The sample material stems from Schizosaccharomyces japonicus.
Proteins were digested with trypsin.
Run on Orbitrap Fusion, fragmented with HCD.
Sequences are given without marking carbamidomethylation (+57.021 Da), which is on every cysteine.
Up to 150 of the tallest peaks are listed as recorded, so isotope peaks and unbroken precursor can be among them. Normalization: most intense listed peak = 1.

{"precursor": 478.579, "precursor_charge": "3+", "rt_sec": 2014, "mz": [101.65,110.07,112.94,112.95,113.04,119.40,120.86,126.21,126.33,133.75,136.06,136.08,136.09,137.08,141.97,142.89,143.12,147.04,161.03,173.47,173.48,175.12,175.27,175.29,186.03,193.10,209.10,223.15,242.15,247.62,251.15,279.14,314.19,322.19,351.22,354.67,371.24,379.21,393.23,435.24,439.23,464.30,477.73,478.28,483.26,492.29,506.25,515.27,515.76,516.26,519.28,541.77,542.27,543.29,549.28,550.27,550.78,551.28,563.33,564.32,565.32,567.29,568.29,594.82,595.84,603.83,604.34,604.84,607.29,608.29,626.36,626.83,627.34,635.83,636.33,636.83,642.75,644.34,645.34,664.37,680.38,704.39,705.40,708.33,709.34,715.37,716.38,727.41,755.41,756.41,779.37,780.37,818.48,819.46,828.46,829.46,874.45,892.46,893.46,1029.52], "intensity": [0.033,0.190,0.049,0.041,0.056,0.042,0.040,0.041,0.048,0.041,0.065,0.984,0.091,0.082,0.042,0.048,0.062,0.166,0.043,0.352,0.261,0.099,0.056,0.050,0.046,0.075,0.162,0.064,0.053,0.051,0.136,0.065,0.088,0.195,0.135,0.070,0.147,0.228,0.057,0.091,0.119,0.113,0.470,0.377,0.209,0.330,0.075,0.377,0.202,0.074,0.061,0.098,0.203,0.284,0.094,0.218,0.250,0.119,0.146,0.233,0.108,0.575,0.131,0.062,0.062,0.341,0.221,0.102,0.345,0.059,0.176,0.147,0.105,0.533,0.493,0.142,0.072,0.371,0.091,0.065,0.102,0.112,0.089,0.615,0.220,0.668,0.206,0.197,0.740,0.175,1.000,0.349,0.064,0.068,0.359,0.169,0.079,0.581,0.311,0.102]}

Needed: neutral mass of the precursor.
Neutral mass: 1432.715 Da; formula: (m/z − 1.00728) × 3.

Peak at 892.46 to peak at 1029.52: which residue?
Delta = 137.06; match: histidine (H) (residue mass 137.06).

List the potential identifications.
1. YGIAHLATGDM(ox)LR [99%]

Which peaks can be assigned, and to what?
mz,ion
779.37,y7+
136.08,Imm-Y
715.37,y7-CH4SO+
708.33,y6+
892.46,y8+
635.83,y12++
636.33,y12++ iso1
515.27,y9++
644.34,y6-CH4SO+
828.46,y8-CH4SO+
780.37,y7+ iso1
607.29,y5+
603.83,y12-CH4SO++
893.46,y8+ iso1
543.29,y5-CH4SO+
550.78,y10++
379.21,int GIAH
604.34,y12-CH4SO++ iso1
709.34,y6+ iso1
550.27,y4+
483.26,y9-CH4SO++
716.38,y7-CH4SO+ iso1
542.27,b5+
515.76,y9++ iso1
322.19,int IAH
110.07,Imm-H
829.46,y8-CH4SO+ iso1
209.10,int AH
626.83,y12-H2O++
371.24,y3-CH4SO+
636.83,y12++ iso2
251.15,int HL
551.28,y10++ iso1
627.34,y12-H2O++ iso1
604.84,y12-CH4SO++ iso2
1029.52,y9+
175.12,y1+
435.24,y3+
645.34,y6-CH4SO+ iso1
137.08,Imm-Y iso1
874.45,y8-H2O+
506.25,y9-H2O++
193.10,a2+
354.67,y6++
223.15,int HL-CO
608.29,y5+ iso1
242.15,int GIA

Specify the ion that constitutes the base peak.
m/z 779.37 represents y7+, namely the last 7 residues (ATGDMLR), charge 1+.